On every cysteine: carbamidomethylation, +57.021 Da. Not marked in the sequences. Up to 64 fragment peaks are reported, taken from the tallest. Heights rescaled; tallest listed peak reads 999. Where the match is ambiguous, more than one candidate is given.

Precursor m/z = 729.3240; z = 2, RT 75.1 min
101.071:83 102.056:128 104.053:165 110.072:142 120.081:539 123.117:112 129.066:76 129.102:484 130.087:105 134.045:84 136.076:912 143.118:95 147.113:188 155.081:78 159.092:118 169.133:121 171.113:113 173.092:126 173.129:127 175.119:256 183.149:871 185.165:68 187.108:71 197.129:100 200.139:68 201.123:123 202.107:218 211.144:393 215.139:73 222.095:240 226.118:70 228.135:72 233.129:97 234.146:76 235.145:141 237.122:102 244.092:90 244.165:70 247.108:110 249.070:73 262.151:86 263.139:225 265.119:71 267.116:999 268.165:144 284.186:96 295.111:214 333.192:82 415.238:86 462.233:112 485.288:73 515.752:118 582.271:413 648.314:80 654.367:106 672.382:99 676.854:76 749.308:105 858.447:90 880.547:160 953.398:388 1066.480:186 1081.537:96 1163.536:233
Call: MYPLGFKEWGDD (very high, 99%)
Modified residues: none | Matched intensity: 42% | Bond coverage: 6 of 11 | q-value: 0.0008 | Protein match: Alkaline phosphatase (Esi_0016_0048, D7FLI4) | Residues: 239-250 | Observed mass: 1456.633 Da
What each peak is: 102.06 (imm(E)), 104.05 (imm(M)), 120.08 (imm(F)), 134.05 (y1), 136.08 (imm(Y)), 159.09 (imm(W)), 249.07 (y2), 267.12 (a2), 268.17 (int. PLG), 295.11 (b2), 333.19 (int. GFK), 462.23 (int. GFKE), 582.27 (y10(2+)), 749.31 (y6), 953.40 (y8), 1066.48 (y9), 1163.54 (y10)

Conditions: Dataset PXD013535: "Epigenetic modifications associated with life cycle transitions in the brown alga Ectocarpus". Species: Ectocarpus siliculosus. Conditions of this sample: strain: Ec32; material: histones from isolated nuclei; extract: acid-extracted histones, SDS-PAGE gel band, protease digest. The protease used was trypsin. Data were collected with HCD fragmentation on Q Exactive HF-X.